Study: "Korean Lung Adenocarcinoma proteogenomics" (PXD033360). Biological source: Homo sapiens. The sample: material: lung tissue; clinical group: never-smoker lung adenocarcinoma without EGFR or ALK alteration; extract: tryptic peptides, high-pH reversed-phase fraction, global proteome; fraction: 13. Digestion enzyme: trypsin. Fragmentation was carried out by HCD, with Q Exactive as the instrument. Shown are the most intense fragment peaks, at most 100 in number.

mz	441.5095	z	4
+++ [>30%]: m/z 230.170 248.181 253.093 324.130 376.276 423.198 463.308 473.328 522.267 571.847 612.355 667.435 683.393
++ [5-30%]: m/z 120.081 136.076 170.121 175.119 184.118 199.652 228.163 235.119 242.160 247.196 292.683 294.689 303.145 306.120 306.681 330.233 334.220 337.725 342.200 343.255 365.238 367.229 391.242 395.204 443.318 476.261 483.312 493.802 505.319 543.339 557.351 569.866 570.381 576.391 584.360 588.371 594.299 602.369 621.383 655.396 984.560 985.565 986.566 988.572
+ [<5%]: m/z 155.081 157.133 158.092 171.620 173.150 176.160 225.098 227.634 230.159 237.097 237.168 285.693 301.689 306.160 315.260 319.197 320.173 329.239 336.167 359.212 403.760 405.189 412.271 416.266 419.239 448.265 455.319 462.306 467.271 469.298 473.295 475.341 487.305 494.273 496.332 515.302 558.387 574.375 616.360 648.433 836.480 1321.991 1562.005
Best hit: DHAVVVGVYRPPPK[TMT6plex]
Estimated confidence: very strong
Modifications: a TMT 6/10/11-plex tag on K14; Monoisotopic mass: 1762.0093 Da; Mass error: -0.2 ppm; Share of listed intensity explained: 44%; Backbone bonds with an ion: 12 of 13
Annotation: 136.076 (Imm-Y); 225.098 (a2); 230.170 (tag ion); 237.168 (y2²⁺); 253.093 (b2); 285.693 (y3²⁺); 306.120 (b3-H2O); 324.130 (b3); 334.220 (y4²⁺); 376.276 (y1); 395.204 (a4); 403.760 (y5-NH3²⁺); 405.189 (b4-H2O); 412.271 (y5²⁺); 419.239 (int(VYR)); 423.198 (b4); 448.265 (int(RPPP)); 455.319 (y2-H2O); 473.328 (y2); 476.261 (int(GVYR)); 493.802 (y6²⁺); 494.273 (a5); 522.267 (b5); 543.339 (y7²⁺); 570.381 (y3); 571.847 (y8²⁺); 621.383 (y9²⁺); 667.435 (y4)